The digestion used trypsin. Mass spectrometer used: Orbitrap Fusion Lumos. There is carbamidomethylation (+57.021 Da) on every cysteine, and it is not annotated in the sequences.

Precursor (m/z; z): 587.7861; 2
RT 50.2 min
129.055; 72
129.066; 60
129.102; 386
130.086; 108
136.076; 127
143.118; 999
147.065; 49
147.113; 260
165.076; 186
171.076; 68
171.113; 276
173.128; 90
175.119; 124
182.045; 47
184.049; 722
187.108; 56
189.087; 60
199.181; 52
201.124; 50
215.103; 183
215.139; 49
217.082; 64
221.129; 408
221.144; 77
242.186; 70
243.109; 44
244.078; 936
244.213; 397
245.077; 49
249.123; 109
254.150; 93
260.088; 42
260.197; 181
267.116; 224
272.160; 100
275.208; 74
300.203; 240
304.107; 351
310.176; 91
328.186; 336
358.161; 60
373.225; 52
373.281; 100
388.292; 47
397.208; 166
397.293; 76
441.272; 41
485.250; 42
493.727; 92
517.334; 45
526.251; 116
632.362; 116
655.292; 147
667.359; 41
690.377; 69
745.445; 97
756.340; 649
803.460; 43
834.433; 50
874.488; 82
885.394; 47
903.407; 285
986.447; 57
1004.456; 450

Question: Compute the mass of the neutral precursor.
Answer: 1173.558 Da, calculated as (m/z − 1.00728) × 2.

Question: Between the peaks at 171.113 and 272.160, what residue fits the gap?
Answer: The gap is 101.047, which matches threonine (T), residue mass 101.048.

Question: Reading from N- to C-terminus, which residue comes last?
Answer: That is lysine (K).

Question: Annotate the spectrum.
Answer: y1 +K at 147.113 | y2 +Y at 310.176 | y3 +S at 397.208 | y4 +E at 526.251 | y5 +E at 655.292 | y6 +T at 756.340 | y7 +F at 903.407 | y8 +T at 1004.456 | b2 +GI at 171.113 | b3 +T at 272.160 | y1-H2O at 129.102 | y1-NH3 at 130.086 | y7-H2O at 885.394 | y8-H2O at 986.447 | y8-H2O++ at 493.727 | b3-H2O at 254.150 | a2 at 143.118 | immonium Y at 136.076

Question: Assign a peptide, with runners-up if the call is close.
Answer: GITFTEESYK, secure

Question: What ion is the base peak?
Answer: mz=143.118; ion=a2; description=the first 2 residues (GI), charge 1+, minus CO

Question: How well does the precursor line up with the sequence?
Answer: The error is +1.9 ppm relative to the theoretical m/z of 587.7850.

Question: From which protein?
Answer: phenylalanine--tRNA ligase (EHI_002130, C4M828), residues 109 to 118.